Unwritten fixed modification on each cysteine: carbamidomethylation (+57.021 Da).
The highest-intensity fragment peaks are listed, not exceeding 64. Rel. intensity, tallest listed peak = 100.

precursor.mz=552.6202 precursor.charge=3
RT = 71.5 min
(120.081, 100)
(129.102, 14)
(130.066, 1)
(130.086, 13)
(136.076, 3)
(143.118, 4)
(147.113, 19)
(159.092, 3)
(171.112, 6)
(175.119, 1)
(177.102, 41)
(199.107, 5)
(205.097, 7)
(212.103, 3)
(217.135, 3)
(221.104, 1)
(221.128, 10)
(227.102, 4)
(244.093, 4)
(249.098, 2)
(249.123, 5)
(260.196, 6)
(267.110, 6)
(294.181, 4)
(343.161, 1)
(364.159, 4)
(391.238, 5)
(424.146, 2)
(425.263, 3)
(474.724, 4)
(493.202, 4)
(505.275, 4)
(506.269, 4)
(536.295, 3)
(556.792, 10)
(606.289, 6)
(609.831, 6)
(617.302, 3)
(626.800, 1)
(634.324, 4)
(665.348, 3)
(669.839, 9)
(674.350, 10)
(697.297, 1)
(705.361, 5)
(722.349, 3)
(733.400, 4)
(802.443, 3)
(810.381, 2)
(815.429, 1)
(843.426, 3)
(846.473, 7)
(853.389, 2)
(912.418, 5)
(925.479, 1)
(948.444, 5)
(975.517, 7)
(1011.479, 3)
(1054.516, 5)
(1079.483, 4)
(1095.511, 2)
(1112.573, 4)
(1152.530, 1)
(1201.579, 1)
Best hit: LGFPEHELVQDMIK
Probability correct: 99%
Modifications: none
Calculated mass: 1654.8389 Da
Share of listed intensity explained: 73%
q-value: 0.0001
Observed mass: 1654.839 Da
Interpreted peaks:
147.113 → y1
260.196 → y2
391.238 → y3
506.269 → y4
634.324 → y5
733.400 → y6
846.473 → y7
975.517 → y8
1112.573 → y9
556.792 → y9++
669.839 → y11++
171.112 → b2
810.381 → b7
129.102 → y1-H2O
130.086 → y1-NH3
617.302 → y5-NH3
143.118 → a2
177.102 → GF-CO internal
199.107 → PE-CO internal
205.097 → GF internal
227.102 → PE internal
244.093 → QD internal
249.098 → EH-H2O internal
267.110 → EH internal
343.161 → VQD internal
364.159 → PEH internal
493.202 → PEHE internal
606.289 → PEHEL internal
705.361 → PEHELV internal
120.081 → imm. F

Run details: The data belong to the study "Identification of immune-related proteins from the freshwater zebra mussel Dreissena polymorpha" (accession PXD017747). The specimen is from Dreissena polymorpha. Protein cleavage by trypsin. Instrument for these spectra: Q Exactive HF.